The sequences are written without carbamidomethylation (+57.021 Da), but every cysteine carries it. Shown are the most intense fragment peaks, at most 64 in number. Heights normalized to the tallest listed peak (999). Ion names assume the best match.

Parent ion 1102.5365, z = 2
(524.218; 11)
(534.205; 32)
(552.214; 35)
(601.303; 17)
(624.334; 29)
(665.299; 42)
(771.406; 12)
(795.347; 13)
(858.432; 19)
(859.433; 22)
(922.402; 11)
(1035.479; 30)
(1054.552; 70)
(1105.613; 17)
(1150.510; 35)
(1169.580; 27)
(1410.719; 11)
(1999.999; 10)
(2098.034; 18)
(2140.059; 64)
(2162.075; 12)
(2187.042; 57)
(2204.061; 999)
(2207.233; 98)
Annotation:
524.218,a5
534.205,b5-H2O
552.214,b5
601.303,b6-CH4SO
624.334,y5
665.299,b6
771.406,y6
858.432,y7
922.402,b8
1035.479,b9
1054.552,y9
1150.510,b10
1169.580,y10
1410.719,y12
1999.999,y17
2204.061,p
Shortlist:
* M[+15.9949]GM[+15.9949]SIIEQLDPVSFSNYLK: 99%
PTMs: oxidation on M1 and oxidation on M3; Formula: C97H154N22O32S2; Precursor error: +2.0 ppm; Share of listed intensity explained: 82%; Bond coverage: 10 of 18; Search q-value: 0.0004; Organism: Mus musculus; Observed mass: 2203.058 Da

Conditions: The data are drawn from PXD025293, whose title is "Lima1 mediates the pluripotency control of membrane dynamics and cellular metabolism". The specimen is from Mus musculus. Recorded for this sample: treatment: proximity-dependent biotinylation of Lima1 interactors; extract: anti-biotin antibody enrichment of biotinylated peptides. Digestion enzyme: trypsin. Source instrument: timsTOF Pro. Charge deconvolution was applied to those fragments whose charge was readable.